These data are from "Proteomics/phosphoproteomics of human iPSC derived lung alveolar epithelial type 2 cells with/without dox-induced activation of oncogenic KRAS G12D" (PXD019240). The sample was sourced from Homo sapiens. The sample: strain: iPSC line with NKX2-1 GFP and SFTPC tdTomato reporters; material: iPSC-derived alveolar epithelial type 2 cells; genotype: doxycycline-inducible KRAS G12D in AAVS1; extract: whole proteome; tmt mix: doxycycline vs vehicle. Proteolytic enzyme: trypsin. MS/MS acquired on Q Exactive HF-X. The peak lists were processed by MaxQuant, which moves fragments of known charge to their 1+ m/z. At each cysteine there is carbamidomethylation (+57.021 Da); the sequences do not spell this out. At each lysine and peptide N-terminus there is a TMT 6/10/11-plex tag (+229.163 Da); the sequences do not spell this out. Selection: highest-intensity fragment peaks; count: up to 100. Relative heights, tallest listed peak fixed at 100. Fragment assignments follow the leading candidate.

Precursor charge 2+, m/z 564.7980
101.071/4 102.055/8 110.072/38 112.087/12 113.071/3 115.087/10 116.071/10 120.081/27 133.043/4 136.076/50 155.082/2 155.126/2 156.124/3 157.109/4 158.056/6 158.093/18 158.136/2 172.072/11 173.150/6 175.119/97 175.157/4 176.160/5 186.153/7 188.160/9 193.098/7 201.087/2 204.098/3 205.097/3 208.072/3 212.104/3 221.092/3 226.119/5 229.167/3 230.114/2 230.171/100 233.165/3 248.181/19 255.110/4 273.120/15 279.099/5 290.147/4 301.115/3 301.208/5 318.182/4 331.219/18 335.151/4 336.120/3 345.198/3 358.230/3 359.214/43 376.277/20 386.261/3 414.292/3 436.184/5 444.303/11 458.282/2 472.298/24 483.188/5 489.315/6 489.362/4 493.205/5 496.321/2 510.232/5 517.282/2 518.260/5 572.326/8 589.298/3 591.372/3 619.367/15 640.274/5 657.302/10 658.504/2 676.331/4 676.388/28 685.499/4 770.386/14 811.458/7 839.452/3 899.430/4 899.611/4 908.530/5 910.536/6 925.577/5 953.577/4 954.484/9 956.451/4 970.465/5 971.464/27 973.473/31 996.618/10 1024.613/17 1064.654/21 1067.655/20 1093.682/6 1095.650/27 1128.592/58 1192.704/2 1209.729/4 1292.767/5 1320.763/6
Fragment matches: y(1) +R = 175.119; y(2) +D = 290.147; y(4) +GY = 510.232; y(5) +F = 657.302; y(6) +I = 770.386; b(1) +E = 359.214; b(2) +I = 472.298; b(3) +F = 619.367; b(4) +G = 676.388; b(5) +Y = 839.452; b(6) +D = 954.484; y(1)-H2O = 157.109; y(1)-NH3 = 158.093; y(2)-NH3 = 273.120; y(3)-NH3 = 436.184; y(4)-NH3 = 493.205; y(5)-NH3 = 640.274; a(1) = 331.219; a(2) = 444.303; a(3) = 591.372; a(5) = 811.458; prec = 1128.592; int. IFG = 318.182; int. GYD = 336.120; int. FGYD = 483.188; imm(E) = 102.055; imm(R-NH3) = 112.087; imm(F) = 120.081; imm(Y) = 136.076; tag ion = 230.171
Sequence: EIFGYDR (prob. 95%)
PTMs: only the fixed ones
Molecular formula: C49[13C]4H78N11[15N]O15
Precursor error: +0.0 ppm
Backbone bonds with an ion: 6 of 6
Protein: Protein SPT2 homolog (SPTY2D1, Q68D10)
Protein positions: 621-627
Organism: Homo sapiens